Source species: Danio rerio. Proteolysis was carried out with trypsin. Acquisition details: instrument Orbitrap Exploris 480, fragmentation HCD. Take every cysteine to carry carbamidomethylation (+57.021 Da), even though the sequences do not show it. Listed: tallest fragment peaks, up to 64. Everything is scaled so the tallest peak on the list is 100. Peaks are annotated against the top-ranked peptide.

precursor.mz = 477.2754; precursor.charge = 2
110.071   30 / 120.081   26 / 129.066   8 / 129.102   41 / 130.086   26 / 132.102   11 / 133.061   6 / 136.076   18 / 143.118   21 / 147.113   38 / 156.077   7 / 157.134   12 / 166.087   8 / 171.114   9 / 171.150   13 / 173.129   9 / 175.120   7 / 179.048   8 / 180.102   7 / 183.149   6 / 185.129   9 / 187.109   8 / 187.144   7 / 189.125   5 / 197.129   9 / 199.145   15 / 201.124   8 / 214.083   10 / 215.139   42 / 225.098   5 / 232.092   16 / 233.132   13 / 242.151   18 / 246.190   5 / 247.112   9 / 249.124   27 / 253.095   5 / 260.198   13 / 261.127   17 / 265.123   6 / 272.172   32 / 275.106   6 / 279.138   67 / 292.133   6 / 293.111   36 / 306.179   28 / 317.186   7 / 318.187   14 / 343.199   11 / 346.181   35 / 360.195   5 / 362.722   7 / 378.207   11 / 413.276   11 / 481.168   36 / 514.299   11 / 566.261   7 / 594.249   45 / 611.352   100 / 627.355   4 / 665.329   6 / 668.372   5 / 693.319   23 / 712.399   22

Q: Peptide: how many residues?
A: 9 residues long.

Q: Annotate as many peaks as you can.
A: y1 at 175.120, y2 at 272.172, y4 at 514.299, y5 at 611.352, y5^2 at 306.179, y6 at 712.399, b2 at 129.066, b3 at 242.151, b4 at 343.199

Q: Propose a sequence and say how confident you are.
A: {"GALTPLEPR": "99%"}

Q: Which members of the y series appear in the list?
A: y1, y2, y4, y5 and y6.

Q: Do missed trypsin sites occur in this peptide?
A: The peptide contains none.